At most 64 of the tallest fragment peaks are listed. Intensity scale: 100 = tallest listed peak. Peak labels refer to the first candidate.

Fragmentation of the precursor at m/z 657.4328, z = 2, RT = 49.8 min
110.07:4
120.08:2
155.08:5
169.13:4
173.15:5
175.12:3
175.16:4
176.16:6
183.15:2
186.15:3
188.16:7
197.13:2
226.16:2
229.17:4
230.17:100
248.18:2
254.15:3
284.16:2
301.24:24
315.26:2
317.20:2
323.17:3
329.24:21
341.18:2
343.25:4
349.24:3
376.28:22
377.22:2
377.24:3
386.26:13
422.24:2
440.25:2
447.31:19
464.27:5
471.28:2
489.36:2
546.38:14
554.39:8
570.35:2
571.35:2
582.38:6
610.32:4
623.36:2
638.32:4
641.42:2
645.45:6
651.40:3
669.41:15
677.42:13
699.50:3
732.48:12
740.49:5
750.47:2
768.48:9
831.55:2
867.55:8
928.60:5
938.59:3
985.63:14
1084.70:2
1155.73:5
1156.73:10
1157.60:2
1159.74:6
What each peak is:
376.28  y1 +K[+229.1629]
447.31  y2 +A
546.38  y3 +V
645.45  y4 +V
732.48  y5 +S
831.55  y6 +V
928.60  y7 +P
985.63  y8 +G
329.24  b1 +[+229.1629]-V
386.26  b2 +G
582.38  b4 +PV
669.41  b5 +S
768.48  b6 +V
867.55  b7 +V
938.59  b8 +A
651.40  b5-H2O
750.47  b6-H2O
301.24  a1
554.39  a4
641.42  a5
740.49  a6
155.08  internal GP
169.13  internal PV-CO
197.13  internal PV
254.15  internal GPV
284.16  internal PVS
341.18  internal GPVS
230.17  whole tag
Matches:
1. [+229.1629]-VGPVSVVAK[+229.1629]: 0.99
PTMs: a TMT 6/10/11-plex tag on the N-terminus and a TMT 6/10/11-plex tag on K9
Formula: C55[13C]8H110N12[15N]2O15
Monoisotopic mass: 1312.8484 Da
Intensity explained: 71%
Backbone bonds with an ion: 8 of 8
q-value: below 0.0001

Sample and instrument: Sample from Mus musculus. Experimental condition: material: skeletal muscle. enzyme=trypsin. What were the spectra measured on? Q Exactive HF.